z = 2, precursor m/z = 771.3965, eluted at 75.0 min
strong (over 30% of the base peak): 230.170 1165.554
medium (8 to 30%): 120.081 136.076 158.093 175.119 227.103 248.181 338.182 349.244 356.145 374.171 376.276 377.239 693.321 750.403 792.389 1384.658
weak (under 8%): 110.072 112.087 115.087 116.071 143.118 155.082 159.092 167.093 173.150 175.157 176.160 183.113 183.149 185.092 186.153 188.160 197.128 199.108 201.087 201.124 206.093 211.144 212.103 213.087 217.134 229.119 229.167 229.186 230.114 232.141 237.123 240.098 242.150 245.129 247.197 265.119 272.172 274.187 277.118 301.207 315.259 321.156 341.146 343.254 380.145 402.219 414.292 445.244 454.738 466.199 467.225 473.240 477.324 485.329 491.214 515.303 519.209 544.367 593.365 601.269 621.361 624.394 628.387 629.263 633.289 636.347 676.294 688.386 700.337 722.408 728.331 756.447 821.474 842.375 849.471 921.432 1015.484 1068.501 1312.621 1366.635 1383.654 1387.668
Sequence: [TMT6plex]-FPFEVPEEYR - very high, 99%
Formula: C71[13C]4H105N14[15N]O20
Calculated mass: 1540.7765 Da
Error: +1.3 ppm
Matched intensity: 62%
Bonds covered: 8 of 9
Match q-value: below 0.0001
Measured neutral mass: 1540.778 Da
Stretches of unproven order: P6-E7
Assigned peaks: [(175.12, "y1 +R"), (338.18, "y2 +Y"), (467.23, "y3 +E"), (693.32, "y5 +PE"), (792.39, "y6 +V"), (921.43, "y7 +E"), (1068.50, "y8 +F"), (1165.55, "y9 +P"), (377.24, "b1 +[TMT6plex]-F"), (621.36, "b3 +PF"), (750.40, "b4 +E"), (849.47, "b5 +V"), (158.09, "y1-NH3"), (321.16, "y2-NH3"), (676.29, "y5-NH3"), (349.24, "a1"), (593.37, "a3"), (722.41, "a4"), (821.47, "a5"), (356.15, "internal PEE"), (374.17, "internal PFE"), (473.24, "internal PFEV"), (519.21, "internal PEEY"), (112.09, "immonium R-NH3"), (120.08, "immonium F"), (136.08, "immonium Y"), (230.17, "tag ion")]

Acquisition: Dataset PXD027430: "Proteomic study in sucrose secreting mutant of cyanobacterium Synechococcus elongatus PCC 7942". The sample material stems from Synechococcus elongatus PCC 7942 = FACHB-805. Sample conditions: strain: PCC 7942. The digestion used trypsin. Measurements were performed with Q Exactive HF as the instrument.